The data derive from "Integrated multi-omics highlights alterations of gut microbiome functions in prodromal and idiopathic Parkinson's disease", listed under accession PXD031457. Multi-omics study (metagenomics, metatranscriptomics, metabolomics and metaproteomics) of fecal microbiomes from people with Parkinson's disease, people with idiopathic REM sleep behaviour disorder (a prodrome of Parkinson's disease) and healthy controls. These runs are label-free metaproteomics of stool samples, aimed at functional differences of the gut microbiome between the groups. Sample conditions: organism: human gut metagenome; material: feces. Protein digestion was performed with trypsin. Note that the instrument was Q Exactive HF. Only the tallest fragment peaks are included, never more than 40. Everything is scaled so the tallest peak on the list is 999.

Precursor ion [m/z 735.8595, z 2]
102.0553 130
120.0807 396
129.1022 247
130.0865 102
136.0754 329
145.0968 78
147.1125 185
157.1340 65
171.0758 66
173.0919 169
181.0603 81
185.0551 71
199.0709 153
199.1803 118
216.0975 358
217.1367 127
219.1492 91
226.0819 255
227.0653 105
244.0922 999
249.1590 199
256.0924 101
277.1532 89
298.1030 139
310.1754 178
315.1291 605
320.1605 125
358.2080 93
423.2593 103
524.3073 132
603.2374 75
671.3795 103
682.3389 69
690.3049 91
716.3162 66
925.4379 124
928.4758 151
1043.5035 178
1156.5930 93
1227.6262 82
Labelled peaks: y1 = 147.1125, y2 = 310.1754, y3 = 423.2593, y4 = 524.3073, y5 = 671.3795, y8 = 928.4758, y9 = 1043.5035, y10 = 1156.5930, y11 = 1227.6262, b2 = 244.0922, b3 = 315.1291, y1-H2O = 129.1022, y1-NH3 = 130.0865, b2-H2O = 226.0819, b2-NH3 = 227.0653, b3-NH3 = 298.1030, a2 = 216.0975, int(LY-CO) = 249.1590, int(LY) = 277.1532, immonium E = 102.0553, immonium F = 120.0807, immonium Y = 136.0754
Best candidate: NEALDGAEFTLYK
Assignment confidence: 0.99
Alternatives: none in contention
Mods: none | Cleavages seen: 9 of 12 | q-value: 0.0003